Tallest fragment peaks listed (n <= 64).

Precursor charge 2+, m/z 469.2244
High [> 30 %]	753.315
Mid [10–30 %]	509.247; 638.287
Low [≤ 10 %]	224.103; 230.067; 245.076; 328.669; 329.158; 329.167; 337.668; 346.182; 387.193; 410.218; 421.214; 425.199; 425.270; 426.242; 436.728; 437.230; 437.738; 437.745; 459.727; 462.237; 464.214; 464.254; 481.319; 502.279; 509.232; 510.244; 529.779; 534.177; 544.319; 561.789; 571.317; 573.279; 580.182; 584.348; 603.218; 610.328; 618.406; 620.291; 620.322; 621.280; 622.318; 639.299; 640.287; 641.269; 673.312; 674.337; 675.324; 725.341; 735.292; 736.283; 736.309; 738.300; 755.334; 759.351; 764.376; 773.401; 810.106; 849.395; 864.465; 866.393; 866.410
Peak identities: 346.182 is y3 | 509.247 is y4 | 638.287 is y5 | 753.315 is y6 | 866.393 is y7 | 329.158 is y3-NH3 | 736.283 is y6-NH3 | 245.076 is int DE
Candidates, best first:
1. ALDEYGNR (confident)
Modified residues: none
Calculated mass: 936.4301 Da
Share of listed intensity explained: 57%
Backbone bonds with an ion: 5 of 7
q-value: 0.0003
From protein: Carboxypeptidase regulatory-like domain-containing protein (NEF87_005053, A0ABY6HZG1)
Location: 1011-1018

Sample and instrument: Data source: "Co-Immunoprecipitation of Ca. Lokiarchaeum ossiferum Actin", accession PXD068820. Source species: Candidatus Lokiarchaeum ossiferum. The sample: material: formaldehyde-crosslinked cell lysate; treatment: anti-Lokiactin antibody pull-down; extract: immunoprecipitation, on-bead digest. Proteolysis: trypsin. The measurements were made on timsTOF HT.